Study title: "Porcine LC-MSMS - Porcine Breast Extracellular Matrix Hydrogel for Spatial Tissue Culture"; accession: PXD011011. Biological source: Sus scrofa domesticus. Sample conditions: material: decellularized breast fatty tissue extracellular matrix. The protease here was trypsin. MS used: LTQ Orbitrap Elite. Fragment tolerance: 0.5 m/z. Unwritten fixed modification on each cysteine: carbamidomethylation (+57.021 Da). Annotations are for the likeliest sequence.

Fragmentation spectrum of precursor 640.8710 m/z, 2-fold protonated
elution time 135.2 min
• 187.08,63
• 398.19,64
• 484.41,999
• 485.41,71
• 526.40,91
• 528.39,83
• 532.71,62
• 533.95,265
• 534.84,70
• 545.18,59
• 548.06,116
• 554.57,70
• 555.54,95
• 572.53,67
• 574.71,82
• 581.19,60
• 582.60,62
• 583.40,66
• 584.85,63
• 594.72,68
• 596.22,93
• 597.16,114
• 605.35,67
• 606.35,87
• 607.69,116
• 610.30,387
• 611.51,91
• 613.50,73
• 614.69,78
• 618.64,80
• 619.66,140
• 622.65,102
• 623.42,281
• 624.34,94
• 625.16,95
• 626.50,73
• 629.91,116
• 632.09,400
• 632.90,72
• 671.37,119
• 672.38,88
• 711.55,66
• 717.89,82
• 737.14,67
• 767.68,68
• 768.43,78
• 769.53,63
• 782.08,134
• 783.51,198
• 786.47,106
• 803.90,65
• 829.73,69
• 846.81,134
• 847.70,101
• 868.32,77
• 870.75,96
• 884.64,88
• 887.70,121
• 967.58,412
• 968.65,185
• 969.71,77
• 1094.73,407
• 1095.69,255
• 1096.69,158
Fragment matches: 484.41 y9^2; 533.95 y10^2; 548.06 b10^2; 610.30 y6; 632.09 parent-H2O^2; 671.37 b6; 870.75 y8; 884.64 b8; 967.58 y9; 968.65 y9 isotope; 1094.73 b10; 1095.69 b10 isotope
Candidate peptides: {"VDVPFIGRPIPA": "99%"}
PTMs: none | Chemical formula: C61H97N15O15 | Precursor mass error: -1.1 ppm | Explained intensity: 44% | Backbone bonds with an ion: 6 of 11 | Observed mass: 1279.727 Da | Specificity: one end was not made by the enzyme | Order not fixed by the main ion series: V1-D2, F5-I6, G7-R8, P9-I10, P11-A12